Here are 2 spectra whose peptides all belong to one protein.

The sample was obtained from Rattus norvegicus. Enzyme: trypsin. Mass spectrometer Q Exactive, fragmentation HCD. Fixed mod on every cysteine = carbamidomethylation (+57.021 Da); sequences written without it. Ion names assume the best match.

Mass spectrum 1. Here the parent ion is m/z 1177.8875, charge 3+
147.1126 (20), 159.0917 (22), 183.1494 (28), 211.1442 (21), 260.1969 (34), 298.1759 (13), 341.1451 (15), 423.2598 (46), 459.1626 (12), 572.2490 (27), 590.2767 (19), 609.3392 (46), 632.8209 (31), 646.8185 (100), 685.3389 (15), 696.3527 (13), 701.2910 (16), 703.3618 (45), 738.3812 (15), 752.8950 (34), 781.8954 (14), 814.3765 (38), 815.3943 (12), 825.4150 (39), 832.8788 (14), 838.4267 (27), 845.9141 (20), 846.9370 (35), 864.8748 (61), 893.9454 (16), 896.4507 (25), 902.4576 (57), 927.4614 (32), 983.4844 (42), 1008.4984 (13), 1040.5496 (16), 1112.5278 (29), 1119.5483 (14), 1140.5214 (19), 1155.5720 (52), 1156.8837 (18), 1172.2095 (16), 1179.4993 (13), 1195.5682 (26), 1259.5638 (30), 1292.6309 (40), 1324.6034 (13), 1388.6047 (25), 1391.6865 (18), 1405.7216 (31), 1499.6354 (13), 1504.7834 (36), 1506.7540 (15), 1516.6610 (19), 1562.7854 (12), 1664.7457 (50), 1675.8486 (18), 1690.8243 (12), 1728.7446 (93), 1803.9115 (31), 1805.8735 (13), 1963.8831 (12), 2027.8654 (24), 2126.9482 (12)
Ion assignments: y1 at 147.11; y2 at 260.20; y3 at 423.26; y4 at 609.34; y5 at 738.38; y6 at 825.42; y7 at 896.45; y8 at 983.48; y9 at 1112.53; y10 at 1259.56; y11 at 1388.60; y12 at 1516.66; y14 at 1728.74; y14²⁺ at 864.87; y17 at 2027.87; y18 at 2126.95; b2 at 211.14; b3 at 298.18; b5 at 572.25; b6 at 685.34; b7 at 814.38; b8 at 927.46; b9 at 1040.55; b10 at 1155.57; b11 at 1292.63; b11²⁺ at 646.82; b12 at 1405.72; b12²⁺ at 703.36; b13 at 1504.78; b13²⁺ at 752.90; b15 at 1675.85; b15²⁺ at 838.43; b16 at 1803.91; b16²⁺ at 902.46; b18²⁺ at 1008.50; y10-CH4SO at 1195.57; y11-CH4SO at 1324.60; y12-NH3 at 1499.64; y14-CH4SO at 1664.75; y14-CH4SO²⁺ at 832.88; b16-NH3²⁺ at 893.95; a2 at 183.15; p-NH3³⁺ at 1172.21; int(QPD) at 341.15; int(PSCN) at 459.16; int(PSCNLE) at 701.29; imm(W) at 159.09
Rank 1: LPSCNLEIIDHIVGNQPDQEM(+15.99)ESASEWYLK
Certainty: high
Also possible: PLSCNLEIIDHIVGNQPDQEM(+15.99)ESASEWYLK (very low)

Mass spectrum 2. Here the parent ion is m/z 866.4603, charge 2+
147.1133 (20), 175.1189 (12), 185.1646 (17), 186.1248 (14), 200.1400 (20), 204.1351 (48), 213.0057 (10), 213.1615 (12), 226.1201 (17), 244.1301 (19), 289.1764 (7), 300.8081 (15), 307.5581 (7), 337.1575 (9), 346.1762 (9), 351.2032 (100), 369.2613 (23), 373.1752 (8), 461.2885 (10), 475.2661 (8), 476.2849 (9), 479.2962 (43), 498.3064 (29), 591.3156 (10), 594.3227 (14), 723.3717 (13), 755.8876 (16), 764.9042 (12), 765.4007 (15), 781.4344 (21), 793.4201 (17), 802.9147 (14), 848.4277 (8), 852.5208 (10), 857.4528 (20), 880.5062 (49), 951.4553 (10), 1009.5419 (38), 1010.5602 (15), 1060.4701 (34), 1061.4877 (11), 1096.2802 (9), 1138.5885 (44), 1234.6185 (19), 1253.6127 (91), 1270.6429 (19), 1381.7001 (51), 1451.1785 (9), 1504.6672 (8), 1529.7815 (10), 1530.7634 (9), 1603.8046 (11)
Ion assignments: y1 at 147.11; y2 at 204.14; y3 at 351.20; y4 at 479.30; y5 at 594.32; y6 at 723.37; y10 at 1234.62; b2 at 213.16; b3 at 369.26; b4 at 498.31; b6 at 781.43; b7 at 880.51; b8 at 1009.54; b9 at 1138.59; b10 at 1253.61; b11 at 1381.70; b12²⁺ at 764.90; y2-H2O at 186.12; y4-H2O at 461.29; b12-H2O²⁺ at 755.89; a2 at 185.16; p-H2O²⁺ at 857.45; int(DK) at 244.13; int(EDK) at 373.18; b12²⁺+i at 765.40
Rank 1: IVREPWVEEDKFGK
Certainty: very high
Also possible: none in contention

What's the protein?
4-hydroxyphenylpyruvate dioxygenase (Hpd, P32755).

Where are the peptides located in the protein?
IVREPWVEEDKFGK (117-130), LPSCNLEIIDHIVGNQPDQEMESASEWYLK (173-202).

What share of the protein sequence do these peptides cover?
44 of 393 residues; coverage 11%.